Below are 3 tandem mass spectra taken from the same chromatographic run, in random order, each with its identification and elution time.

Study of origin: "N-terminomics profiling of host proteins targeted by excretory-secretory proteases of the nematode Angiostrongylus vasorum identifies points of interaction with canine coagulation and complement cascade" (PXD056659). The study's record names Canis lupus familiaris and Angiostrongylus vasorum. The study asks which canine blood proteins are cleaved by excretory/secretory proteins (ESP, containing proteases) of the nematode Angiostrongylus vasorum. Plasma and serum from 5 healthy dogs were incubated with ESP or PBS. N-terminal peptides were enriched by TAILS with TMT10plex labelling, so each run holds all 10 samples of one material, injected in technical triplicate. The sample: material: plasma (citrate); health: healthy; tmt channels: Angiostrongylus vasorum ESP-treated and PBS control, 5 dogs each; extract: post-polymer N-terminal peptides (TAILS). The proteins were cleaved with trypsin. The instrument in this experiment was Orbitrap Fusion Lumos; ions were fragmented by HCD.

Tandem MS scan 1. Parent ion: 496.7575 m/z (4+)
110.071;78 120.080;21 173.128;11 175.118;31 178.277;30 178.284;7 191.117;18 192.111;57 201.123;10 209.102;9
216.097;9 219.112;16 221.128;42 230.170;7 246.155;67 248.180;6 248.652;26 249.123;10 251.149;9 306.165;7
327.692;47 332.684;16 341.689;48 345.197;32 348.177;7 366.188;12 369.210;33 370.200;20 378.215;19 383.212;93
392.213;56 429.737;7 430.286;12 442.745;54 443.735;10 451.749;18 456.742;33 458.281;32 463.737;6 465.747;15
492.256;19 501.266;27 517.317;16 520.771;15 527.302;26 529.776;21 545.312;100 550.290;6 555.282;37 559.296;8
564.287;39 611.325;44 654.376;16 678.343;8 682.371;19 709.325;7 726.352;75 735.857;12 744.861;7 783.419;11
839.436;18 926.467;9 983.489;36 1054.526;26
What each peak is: 110.071 [imm H], 120.080 [imm F], 173.128 [LS-CO internal], 175.118 [y1], 191.117 [FA-CO internal], 192.111 [y3++], 201.123 [LS internal], 209.102 [HA internal], 216.097 [AGS internal], 219.112 [FA internal], 221.128 [TF-CO internal], 230.170 [cleaved tag], 246.155 [y2], 248.652 [y4++], 249.123 [TF internal], 251.149 [LH internal], 306.165 [y5++], 332.684 [b4-H2O++], 341.689 [b4++], 345.197 [b1], 366.188 [y3-NH3], 383.212 [y3], 392.213 [b5++], 430.286 [a2], 456.742 [b6-H2O++], 458.281 [b2], 463.737 [y8++], 465.747 [b6++], 501.266 [b7++], 517.317 [a3], 520.771 [b8-H2O++], 527.302 [b3-H2O], 529.776 [b8++], 545.312 [b3], 564.287 [b9-H2O++], 611.325 [y5], 654.376 [a4], 678.343 [b11-H2O++], 682.371 [b4], 709.325 [y6-NH3], 726.352 [y6], 735.857 [b12-H2O++], 744.861 [b12++], 783.419 [b5], 839.436 [y7], 926.467 [y8], 983.489 [y9], 1054.526 [y10]
Best hit: [+229.1629]-DLSHTFAGSLDDLHAR [0.99]
Elution time: 74.6 minutes

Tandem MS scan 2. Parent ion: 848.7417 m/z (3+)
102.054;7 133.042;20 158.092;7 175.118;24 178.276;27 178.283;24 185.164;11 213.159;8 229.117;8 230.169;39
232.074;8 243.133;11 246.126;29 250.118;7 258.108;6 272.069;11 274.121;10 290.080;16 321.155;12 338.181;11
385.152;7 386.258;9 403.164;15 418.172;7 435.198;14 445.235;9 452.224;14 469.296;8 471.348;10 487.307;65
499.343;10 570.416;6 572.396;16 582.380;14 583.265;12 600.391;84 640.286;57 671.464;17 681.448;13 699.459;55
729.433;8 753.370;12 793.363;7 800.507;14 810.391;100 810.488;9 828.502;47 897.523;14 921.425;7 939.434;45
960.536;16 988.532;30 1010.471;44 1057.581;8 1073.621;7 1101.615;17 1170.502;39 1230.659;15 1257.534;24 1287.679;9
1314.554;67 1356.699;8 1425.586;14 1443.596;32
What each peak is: 102.054 [a1], 133.042 [imm C(cam)], 158.092 [y1-NH3], 175.118 [y1], 185.164 [LV-CO internal], 213.159 [LV internal], 229.117 [VE internal], 230.169 [cleaved tag], 232.074 [C[+57.0215]A internal], 243.133 [LE internal], 246.126 [C[+57.0215]L-CO internal], 258.108 [AEG internal], 272.069 [EC[+57.0215]-H2O internal], 274.121 [C[+57.0215]L internal], 290.080 [EC[+57.0215] internal], 321.155 [y2-NH3], 338.181 [y2], 385.152 [EC[+57.0215]L-H2O internal], 403.164 [EC[+57.0215]L internal], 435.198 [y3-NH3], 452.224 [y3], 469.296 [b2-H2O], 471.348 [K[+229.1629]L internal], 487.307 [b2], 570.416 [K[+229.1629]LV internal], 572.396 [a3], 582.380 [b3-H2O], 583.265 [y4], 600.391 [b3], 640.286 [y5], 671.464 [a4], 681.448 [b4-H2O], 699.459 [b4], 753.370 [y6], 793.363 [y7-NH3], 800.507 [a5], 810.391 [y7], 810.488 [b5-H2O], 828.502 [b5], 921.425 [y8-H2O], 939.434 [y8], 960.536 [a6], 988.532 [b6], 1010.471 [y9], 1073.621 [a7], 1101.615 [b7], 1170.502 [y10], 1230.659 [b8], 1257.534 [y11], 1287.679 [b9], 1314.554 [y12], 1356.699 [b10-H2O], 1425.586 [y13-H2O], 1443.596 [y13]
Best hit: EK[+229.1629]LVEC[+57.0215]LEGSC[+57.0215]AEGLGMNYR [0.99]
Elution time: 77.5 minutes

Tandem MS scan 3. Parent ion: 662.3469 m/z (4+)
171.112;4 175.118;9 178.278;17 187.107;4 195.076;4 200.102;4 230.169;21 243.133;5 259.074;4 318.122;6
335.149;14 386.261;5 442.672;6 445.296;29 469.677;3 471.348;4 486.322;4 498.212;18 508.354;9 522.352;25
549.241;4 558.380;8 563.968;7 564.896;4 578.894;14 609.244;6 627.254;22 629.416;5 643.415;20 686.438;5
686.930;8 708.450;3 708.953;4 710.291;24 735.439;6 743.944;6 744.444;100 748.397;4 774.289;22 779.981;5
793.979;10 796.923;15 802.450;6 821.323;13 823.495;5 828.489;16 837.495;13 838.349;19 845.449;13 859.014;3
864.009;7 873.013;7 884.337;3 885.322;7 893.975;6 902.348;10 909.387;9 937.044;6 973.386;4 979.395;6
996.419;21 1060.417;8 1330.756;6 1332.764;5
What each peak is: 175.118 [y1], 187.107 [VS internal], 200.102 [AQ internal], 230.169 [cleaved tag], 243.133 [LE internal], 318.122 [y2-NH3], 335.149 [y2], 386.261 [b6+++], 442.672 [y6-H2O++], 445.296 [b2], 471.348 [K[+229.1629]I internal], 486.322 [QK[+229.1629] internal], 498.212 [y3], 522.352 [b5++], 558.380 [b3], 578.894 [b6++], 609.244 [y4-H2O], 627.254 [y4], 643.415 [b7++], 686.438 [b4], 686.930 [b8++], 710.291 [y5-CH4SO], 735.439 [b9-H2O++], 744.444 [b9++], 774.289 [y5], 793.979 [b10++], 828.489 [b11-H2O++], 837.495 [b11++], 838.349 [y6-CH4SO], 864.009 [b12-H2O++], 873.013 [b12++], 884.337 [y6-H2O], 885.322 [y6-NH3], 902.348 [y6], 909.387 [y7-CH4SO], 937.044 [b13++], 973.386 [y7], 996.419 [y8-CH4SO], 1060.417 [y8]
Best hit: SK[+229.1629]IQK[+229.1629]LESDVSAQM[+15.9949]EYC[+57.0215]R [0.99]
Elution time: 62.9 minutes